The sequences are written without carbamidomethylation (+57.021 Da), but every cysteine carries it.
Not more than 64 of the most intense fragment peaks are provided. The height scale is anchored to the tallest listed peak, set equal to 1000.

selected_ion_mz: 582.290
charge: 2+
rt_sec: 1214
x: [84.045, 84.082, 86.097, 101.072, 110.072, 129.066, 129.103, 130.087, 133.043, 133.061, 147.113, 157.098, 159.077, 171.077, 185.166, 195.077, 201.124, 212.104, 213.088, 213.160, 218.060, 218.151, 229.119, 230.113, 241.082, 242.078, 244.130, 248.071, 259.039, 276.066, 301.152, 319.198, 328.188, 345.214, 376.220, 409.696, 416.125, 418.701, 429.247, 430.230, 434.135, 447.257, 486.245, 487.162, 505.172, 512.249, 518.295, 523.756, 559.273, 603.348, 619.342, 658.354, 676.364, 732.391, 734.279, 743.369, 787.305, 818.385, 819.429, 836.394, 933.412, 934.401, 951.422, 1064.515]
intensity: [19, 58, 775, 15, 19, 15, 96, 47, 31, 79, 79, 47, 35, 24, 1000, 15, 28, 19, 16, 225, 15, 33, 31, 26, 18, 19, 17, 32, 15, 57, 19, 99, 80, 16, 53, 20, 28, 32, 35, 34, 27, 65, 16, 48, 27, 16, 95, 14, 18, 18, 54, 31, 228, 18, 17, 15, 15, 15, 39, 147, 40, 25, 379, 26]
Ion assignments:
147.113 → y1
218.151 → y2
319.198 → y3
447.257 → y4
518.295 → y5
619.342 → y6
676.364 → y7
836.394 → y8
418.701 → y8++
951.422 → y9
1064.515 → y10
213.160 → b2
328.188 → b3
129.103 → y1-H2O
130.087 → y1-NH3
201.124 → y2-NH3
429.247 → y4-H2O
430.230 → y4-NH3
658.354 → y7-H2O
818.385 → y8-H2O
409.696 → y8-H2O++
933.412 → y9-H2O
934.401 → y9-NH3
523.756 → y10-H2O++
185.166 → a2
159.077 → GT internal
212.104 → QT-H2O internal
218.060 → CG internal
229.119 → ID internal
230.113 → QT internal
248.071 → DC-CO internal
276.066 → DC internal
301.152 → TAQ internal
434.135 → DCGT internal
84.045 → Imm-Q-NH3
84.082 → Imm-K-NH3
86.097 → Imm-L/I
101.072 → Imm-Q
133.043 → Imm-C(cam)
Call: VIDCGTAQTAK
Confidence: near certain, 99%
Alternative assignments: nothing close
Modifications: only the fixed ones | Share of listed intensity explained: 87% | Residues whose order the peaks leave open: none

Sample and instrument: Sample source (organism): Sparus aurata. The digestion used trypsin. MS instrument: Q Exactive.